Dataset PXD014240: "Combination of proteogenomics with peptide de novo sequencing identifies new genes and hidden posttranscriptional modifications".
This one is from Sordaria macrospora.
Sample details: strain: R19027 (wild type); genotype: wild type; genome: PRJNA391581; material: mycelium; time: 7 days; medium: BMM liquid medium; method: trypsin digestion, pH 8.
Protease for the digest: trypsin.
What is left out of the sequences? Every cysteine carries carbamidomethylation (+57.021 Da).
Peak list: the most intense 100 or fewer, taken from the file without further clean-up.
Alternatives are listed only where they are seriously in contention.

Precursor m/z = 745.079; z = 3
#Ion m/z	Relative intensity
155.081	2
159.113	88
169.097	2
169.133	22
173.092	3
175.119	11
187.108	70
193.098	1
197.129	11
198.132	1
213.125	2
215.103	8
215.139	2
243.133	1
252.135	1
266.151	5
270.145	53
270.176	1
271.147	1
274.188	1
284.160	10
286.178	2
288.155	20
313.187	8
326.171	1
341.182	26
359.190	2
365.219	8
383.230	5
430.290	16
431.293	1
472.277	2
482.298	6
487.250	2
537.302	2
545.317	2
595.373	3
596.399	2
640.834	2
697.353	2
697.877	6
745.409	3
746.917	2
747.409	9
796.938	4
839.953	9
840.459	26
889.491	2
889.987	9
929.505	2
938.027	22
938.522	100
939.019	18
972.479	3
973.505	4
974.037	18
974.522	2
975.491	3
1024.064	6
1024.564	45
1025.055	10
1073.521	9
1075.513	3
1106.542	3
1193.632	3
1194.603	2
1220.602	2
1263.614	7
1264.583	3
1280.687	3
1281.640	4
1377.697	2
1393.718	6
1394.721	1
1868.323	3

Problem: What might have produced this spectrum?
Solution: SVTAPVSVVISAFTTVEDVRR
How sure: 99%

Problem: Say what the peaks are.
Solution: 155.081 -> internal TA-H2O, 159.113 -> a2, 169.097 -> b2-H2O, 169.133 -> internal PV-CO, 173.092 -> internal TA, 175.119 -> y1, 187.108 -> b2, 197.129 -> internal PV, 198.132 -> internal PV isotope, 215.103 -> internal DV, 266.151 -> internal PVS-H2O, 270.145 -> b3-H2O, 271.147 -> b3-H2O isotope, 284.160 -> internal PVS, 286.178 -> internal VSV, 288.155 -> b3, 341.182 -> b4-H2O, 359.190 -> b4, 383.230 -> internal PVSV, 430.290 -> y3, 431.293 -> y3 isotope, 482.298 -> internal PVSVV, 537.302 -> b6-H2O, 545.317 -> y4, 640.834 -> y11++, 746.917 -> y13++, 839.953 -> y15++, 889.491 -> y16++, 929.505 -> y17-NH3++, 938.027 -> y17++, 1024.064 -> y19++, 1193.632 -> y10, 1263.614 -> y11-NH3

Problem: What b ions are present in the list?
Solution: b2, b3 and b4.

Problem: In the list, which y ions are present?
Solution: y1, y3, y4, y10, y11, y13, y15, y16, y17 and y19.